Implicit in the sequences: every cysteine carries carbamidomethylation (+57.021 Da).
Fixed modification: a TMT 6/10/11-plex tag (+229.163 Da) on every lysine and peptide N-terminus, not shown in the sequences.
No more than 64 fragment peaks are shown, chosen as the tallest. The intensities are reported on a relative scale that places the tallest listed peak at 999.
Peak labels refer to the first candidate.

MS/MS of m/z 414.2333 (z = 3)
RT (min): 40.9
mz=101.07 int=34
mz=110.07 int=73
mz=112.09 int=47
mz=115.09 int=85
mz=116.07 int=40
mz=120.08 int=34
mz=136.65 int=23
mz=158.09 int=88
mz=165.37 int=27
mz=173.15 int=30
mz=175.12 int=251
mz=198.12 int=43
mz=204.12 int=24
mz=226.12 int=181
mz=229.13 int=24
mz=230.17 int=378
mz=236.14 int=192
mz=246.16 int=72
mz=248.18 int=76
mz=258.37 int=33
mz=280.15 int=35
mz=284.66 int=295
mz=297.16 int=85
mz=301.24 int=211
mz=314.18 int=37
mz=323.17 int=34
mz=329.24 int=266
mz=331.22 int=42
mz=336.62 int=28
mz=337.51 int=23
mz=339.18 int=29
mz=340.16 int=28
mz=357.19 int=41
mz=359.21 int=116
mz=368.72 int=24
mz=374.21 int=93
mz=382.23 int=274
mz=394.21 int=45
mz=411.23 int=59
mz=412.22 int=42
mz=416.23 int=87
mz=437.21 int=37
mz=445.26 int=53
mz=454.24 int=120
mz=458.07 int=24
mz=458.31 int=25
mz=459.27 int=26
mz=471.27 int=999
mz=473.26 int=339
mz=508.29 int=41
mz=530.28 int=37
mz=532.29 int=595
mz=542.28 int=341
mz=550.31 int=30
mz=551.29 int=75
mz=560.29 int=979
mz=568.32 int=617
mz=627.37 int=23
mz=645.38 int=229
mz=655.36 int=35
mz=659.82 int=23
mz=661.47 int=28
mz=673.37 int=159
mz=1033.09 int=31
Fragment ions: y1 at 175.12 | y2 at 246.16 | y3 at 374.21 | y4 at 471.27 | y4^2+ at 236.14 | y5 at 568.32 | y5^2+ at 284.66 | b1 at 359.21 | b2 at 416.23 | b3 at 473.26 | b4 at 560.29 | b5 at 673.37 | y1-NH3 at 158.09 | y2-NH3 at 229.13 | y3-NH3 at 357.19 | y4-NH3 at 454.24 | y5-NH3 at 551.29 | b4-H2O at 542.28 | b5-H2O at 655.36 | a1 at 331.22 | a3 at 445.26 | a4 at 532.29 | a5 at 645.38 | PQ-CO internal at 198.12 | PQ internal at 226.12 | PQA internal at 297.16 | PPQ internal at 323.17 | PPQA internal at 394.21 | imm. Q at 101.07 | imm. R-NH3 at 112.09 | tag ion at 230.17
Call: EGGSLPPQAR
Probability: 99%
Other candidates: none
Modified residues: only the fixed ones
Formula: C50[13C]4H90N15[15N]O17
Monoisotopic mass: 1239.6774 Da
Backbone bonds with an ion: 9 of 9
Protein match: Basement membrane-specific heparan sulfate proteoglycan core protein (Hspg2, E9PZ16)
Position in protein: 1991-2000
Order taken from the database: none

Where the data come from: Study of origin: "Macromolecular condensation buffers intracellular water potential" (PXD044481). The sample was prepared from Mus musculus. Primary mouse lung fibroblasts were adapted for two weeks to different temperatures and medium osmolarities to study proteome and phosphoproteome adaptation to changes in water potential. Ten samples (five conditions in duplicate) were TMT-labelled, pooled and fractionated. Conditions of this sample: material: primary lung fibroblasts; tmt channels: control, hypoosmotic, hyperosmotic, low temperature, high temperature (duplicates) mixed in one run. The protease used was trypsin. Fragment spectra were generated by HCD and measured on Q Exactive.